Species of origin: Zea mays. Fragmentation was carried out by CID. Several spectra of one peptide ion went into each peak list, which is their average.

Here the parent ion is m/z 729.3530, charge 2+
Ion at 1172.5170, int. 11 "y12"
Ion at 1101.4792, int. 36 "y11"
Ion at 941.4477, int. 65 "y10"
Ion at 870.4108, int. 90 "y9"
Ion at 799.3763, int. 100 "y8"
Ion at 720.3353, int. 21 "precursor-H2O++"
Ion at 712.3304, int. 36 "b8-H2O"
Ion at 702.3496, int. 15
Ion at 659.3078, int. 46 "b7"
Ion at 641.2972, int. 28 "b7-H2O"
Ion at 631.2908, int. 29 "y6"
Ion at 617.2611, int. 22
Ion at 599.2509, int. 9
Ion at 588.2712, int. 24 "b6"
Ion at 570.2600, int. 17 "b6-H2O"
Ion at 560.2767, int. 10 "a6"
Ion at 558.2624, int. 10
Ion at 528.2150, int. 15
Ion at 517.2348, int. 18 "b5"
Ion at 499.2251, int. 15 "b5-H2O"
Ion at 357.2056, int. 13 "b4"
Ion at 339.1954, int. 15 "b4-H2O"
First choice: LATAC[Carbamidomethyl]AAAPPAC[Carbamidomethyl]AGR 0.90
PTMs: carbamidomethylation on C5 and carbamidomethylation on C12
Chemical formula: C59H100N20O19S2
Theoretical neutral mass: 1456.6915 Da
Stretches of unproven order: L1-T3, A8-P9, P10-R15